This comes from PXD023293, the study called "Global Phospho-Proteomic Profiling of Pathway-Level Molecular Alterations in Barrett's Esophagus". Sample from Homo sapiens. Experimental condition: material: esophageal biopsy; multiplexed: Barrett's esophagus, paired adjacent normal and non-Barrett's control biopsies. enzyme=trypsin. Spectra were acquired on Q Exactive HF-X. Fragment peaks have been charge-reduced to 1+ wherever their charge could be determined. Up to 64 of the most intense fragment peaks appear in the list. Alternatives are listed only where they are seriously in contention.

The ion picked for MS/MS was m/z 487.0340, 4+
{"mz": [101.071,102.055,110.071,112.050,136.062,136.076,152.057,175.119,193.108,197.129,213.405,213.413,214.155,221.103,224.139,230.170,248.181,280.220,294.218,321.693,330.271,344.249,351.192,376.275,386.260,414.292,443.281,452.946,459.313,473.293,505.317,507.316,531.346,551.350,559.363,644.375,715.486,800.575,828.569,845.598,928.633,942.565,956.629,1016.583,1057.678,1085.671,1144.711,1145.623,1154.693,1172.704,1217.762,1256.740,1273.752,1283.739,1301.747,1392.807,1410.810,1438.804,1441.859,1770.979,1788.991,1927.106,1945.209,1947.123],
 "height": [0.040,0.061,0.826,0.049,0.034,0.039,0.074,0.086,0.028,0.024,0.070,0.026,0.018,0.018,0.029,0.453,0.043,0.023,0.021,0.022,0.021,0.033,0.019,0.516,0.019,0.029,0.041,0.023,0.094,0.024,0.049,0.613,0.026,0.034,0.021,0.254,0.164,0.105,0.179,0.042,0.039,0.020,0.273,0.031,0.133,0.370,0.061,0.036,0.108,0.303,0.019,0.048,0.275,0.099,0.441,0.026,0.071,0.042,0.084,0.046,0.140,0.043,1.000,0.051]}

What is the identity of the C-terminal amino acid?
Lysine (K)

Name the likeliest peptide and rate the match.
- [TMT6plex]-K[TMT6plex]QIQESEHMK[TMT6plex] [99%]

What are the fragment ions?
110.071 imm(H), 507.316 y2, 376.275 y1, 230.170 intact tag, 1301.747 b7, 1085.671 b5, 1172.704 b6, 1273.752 a7, 956.629 b4, 644.375 y3, 828.569 b3, 715.486 b2, 1057.678 a5, 1154.693 b6-H2O, 800.575 a3, 1283.739 b7-H2O, 1410.810 a8, 1144.711 a6, 102.055 imm(E), 1438.804 b8, 101.071 imm(Q), 928.633 a4, 294.218 b1^2